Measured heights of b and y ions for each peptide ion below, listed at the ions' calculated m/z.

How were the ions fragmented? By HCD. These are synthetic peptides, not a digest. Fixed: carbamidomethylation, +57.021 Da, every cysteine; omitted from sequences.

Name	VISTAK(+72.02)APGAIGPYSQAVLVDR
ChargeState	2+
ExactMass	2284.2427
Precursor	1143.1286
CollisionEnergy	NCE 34
175.1190 [114] = y(1)
213.1598 [38] = b(2)
290.1459 [48] = y(2)
300.1918 [16] = b(3)
389.2143 [26] = y(3)
472.2766 [37] = b(5)
502.2984 [80] = y(4)
601.3668 [31] = y(5)
672.3926 [61] = b(6)
672.4039 [61] = y(6)
743.4298 [32] = b(7)
771.9174 [23] = y(15)++
800.4625 [17] = y(7)
887.4945 [37] = y(8)
1147.6106 [92] = y(10)
1204.6321 [370] = y(11)
1317.7162 [149] = y(12)
1388.7533 [46] = y(13)
1445.7747 [61] = y(14)
1542.8275 [999] = y(15)
1613.8534 [180] = b(16)
1613.8646 [180] = y(16)
1813.9807 [53] = y(17)

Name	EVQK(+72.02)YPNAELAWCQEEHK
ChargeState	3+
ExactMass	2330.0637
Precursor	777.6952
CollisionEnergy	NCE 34
147.1128 [448] = y(1)
229.1183 [435] = b(2)
284.1717 [999] = y(2)
357.1768 [550] = b(3)
413.2143 [382] = y(3)
542.2569 [380] = y(4)
557.2930 [600] = b(4)
670.3155 [500] = y(5)
720.3563 [360] = b(5)
1002.4891 [131] = b(8)
1131.5317 [109] = b(9)

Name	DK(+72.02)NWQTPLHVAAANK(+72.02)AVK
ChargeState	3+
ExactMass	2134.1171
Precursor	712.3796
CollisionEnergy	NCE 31
147.1128 [241] = y(1)
246.1812 [155] = y(2)
316.1503 [999] = b(2)
317.2183 [66] = y(3)
430.1932 [521] = b(3)
540.8116 [194] = y(10)++
597.3537 [38] = y(11)++
616.2725 [95] = b(4)
645.8801 [261] = y(12)++
681.8437 [66] = b(11)++
696.4039 [402] = y(13)++
702.4145 [175] = y(6)
744.3311 [67] = b(5)
760.4332 [53] = y(14)++
773.4516 [136] = y(7)
844.4887 [806] = y(8)
845.3788 [28] = b(6)
853.4728 [427] = y(15)++
910.4943 [641] = y(16)++
943.5571 [264] = y(9)
1010.5524 [7] = y(17)++
1080.6160 [122] = y(10)
1290.7528 [133] = y(12)
1362.6801 [7] = b(11)
1391.8005 [19] = y(13)
1519.8591 [35] = y(14)
1618.7972 [21] = b(14)

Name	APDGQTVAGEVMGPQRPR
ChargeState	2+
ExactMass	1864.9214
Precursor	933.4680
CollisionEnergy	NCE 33
169.0972 [14] = b(2)
175.1190 [43] = y(1)
272.1717 [86] = y(2)
284.1241 [21] = b(3)
341.1456 [17] = b(4)
469.2041 [42] = b(5)
570.2518 [38] = b(6)
599.3115 [26] = y(11)++
653.3842 [14] = y(5)
669.3203 [35] = b(7)
699.3695 [28] = y(13)++
710.4056 [41] = y(6)
740.3574 [24] = b(8)
791.9095 [999] = y(15)++
849.4230 [152] = y(16)++
897.9494 [72] = y(17)++
926.4214 [13] = b(10)
940.5145 [51] = y(8)
1025.4899 [15] = b(11)
1126.5786 [52] = y(10)
1197.6157 [58] = y(11)
1296.6841 [26] = y(12)
1397.7318 [36] = y(13)
1594.7642 [37] = b(16)